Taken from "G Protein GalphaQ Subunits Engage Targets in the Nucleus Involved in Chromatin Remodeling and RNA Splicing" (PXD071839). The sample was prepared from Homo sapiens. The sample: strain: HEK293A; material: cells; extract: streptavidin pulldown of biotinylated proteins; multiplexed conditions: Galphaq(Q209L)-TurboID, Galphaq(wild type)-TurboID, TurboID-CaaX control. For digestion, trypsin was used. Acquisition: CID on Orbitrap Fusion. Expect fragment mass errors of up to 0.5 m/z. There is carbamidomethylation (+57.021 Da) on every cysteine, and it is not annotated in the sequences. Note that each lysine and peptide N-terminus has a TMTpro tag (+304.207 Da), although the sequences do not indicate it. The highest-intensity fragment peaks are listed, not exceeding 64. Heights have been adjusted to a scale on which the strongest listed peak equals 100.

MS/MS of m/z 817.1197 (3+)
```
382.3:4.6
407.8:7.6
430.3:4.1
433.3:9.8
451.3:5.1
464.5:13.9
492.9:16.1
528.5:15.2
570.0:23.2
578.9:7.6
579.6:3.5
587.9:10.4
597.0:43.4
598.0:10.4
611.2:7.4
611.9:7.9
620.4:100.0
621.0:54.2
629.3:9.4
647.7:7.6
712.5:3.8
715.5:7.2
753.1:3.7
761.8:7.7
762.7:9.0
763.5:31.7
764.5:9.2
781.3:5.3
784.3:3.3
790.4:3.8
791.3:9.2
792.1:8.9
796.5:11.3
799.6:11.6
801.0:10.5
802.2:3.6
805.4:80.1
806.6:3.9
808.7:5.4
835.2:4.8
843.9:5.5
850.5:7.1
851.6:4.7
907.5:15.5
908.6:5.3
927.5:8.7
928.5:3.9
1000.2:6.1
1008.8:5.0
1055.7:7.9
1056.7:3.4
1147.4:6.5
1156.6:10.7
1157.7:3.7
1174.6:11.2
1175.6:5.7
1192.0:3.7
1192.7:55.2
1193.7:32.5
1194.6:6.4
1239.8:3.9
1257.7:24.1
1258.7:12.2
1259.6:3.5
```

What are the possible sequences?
{"QPGQVIGATTPSTGSPTNK": "99%"}

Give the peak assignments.
382.3: y(4)^2 | 433.3: b(1) | 451.3: y(1) | 464.5: b(6)^2 | 492.9: b(7)^2 | 528.5: b(8)^2 | 570.0: b(9)-H2O^2 | 578.9: b(9)^2 | 587.9: y(9)-H2O^2 | 597.0: y(9)^2 | 620.4: b(10)-H2O^2 | 629.3: b(10)^2 | 712.5: b(12)-H2O^2 | 715.5: b(4) | 763.5: y(4) | 764.5: y(4) 13C | 796.5: b(5)-H2O | 850.5: y(5) | 851.6: y(5) 13C | 907.5: y(6) | 908.6: y(6) 13C | 927.5: b(6) | 928.5: b(6) 13C | 1055.7: b(8) | 1056.7: b(8) 13C | 1156.6: b(9) | 1157.7: b(9) 13C | 1174.6: y(9)-H2O | 1192.7: y(9) | 1193.7: y(9) 13C | 1257.7: b(10) | 1258.7: b(10) 13C

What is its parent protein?
YEATS domain-containing protein 2 (YEATS2, Q9ULM3), residues 505 to 523.